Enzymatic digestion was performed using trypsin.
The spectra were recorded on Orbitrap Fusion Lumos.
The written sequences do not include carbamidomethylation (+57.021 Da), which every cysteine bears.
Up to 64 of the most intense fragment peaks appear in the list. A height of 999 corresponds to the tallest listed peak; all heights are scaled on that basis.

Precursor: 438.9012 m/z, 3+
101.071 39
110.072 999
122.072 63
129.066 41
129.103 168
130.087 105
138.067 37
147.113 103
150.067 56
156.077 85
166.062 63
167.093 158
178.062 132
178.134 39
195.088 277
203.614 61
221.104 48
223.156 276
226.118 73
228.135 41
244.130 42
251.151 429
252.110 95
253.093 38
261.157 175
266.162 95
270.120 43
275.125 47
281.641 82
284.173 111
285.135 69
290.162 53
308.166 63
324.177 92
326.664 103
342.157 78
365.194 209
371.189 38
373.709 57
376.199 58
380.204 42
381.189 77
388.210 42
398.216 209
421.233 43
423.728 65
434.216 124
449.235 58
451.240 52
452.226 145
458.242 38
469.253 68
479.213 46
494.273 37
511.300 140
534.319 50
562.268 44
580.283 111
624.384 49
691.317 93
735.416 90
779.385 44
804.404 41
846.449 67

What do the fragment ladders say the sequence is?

Given a precursor m/z of 438.9012 and a charge of 3+, the neutral mass equals 1313.682 Da.

y series, C-terminal residue first, counted from water plus a proton (19.018):
y1 147.113: +128.095 = K
y2 261.157: +114.044 = N
y3 398.216: +137.059 = H
y4 511.300: +113.084 = L/I
y5 624.384: +113.084 = L/I
y6 735.416: +111.032 = Q(-17.03)
From the final y ion to the full peptide (MH+): 579.27 = an unread stretch

b ions, from the N-terminus, starting at a proton (1.007):
b2 251.151: +250.144 = a gap that fits H + L/I (order open)
b? 365.194: +114.043 = perhaps N, or G + G
b? 452.226: +87.032 = S
b? 580.283: +128.057 = Q
b? 691.317: +111.034 = Q(-17.03)
b? 804.404: +113.087 = L/I

Sequence with mass gaps: [250.144 Da][114.043 Da]SQQ(-nh3)LLHNK. Mass does not tell L from I, so L stands for either.

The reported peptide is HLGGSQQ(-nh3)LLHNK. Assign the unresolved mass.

Gap 250.144 -> HL (250.143)
Gap 114.043 -> GG (114.043)
The whole peptide comes to 1313.684 Da, against 1313.682 measured.

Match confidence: 85%
Peaks accounted for: {"110.072": "H immonium", "251.151": "b2", "223.156": "a2", "398.216": "y3", "365.194": "b4", "261.157": "y2", "129.103": "y1-H2O", "452.226": "b5", "511.300": "y4", "434.216": "b5-H2O", "580.283": "b6", "130.087": "y1-NH3", "147.113": "y1", "252.110": "int(HN)", "691.317": "b7", "735.416": "y6", "281.641": "b6-H2O^2", "381.189": "y3-NH3", "846.449": "y7-NH3", "423.728": "y7-NH3^2", "290.162": "b3-H2O", "624.384": "y5", "380.204": "y3-H2O", "244.130": "y2-NH3", "804.404": "b8", "228.135": "int(LGG)", "101.071": "Q immonium", "494.273": "y4-NH3"}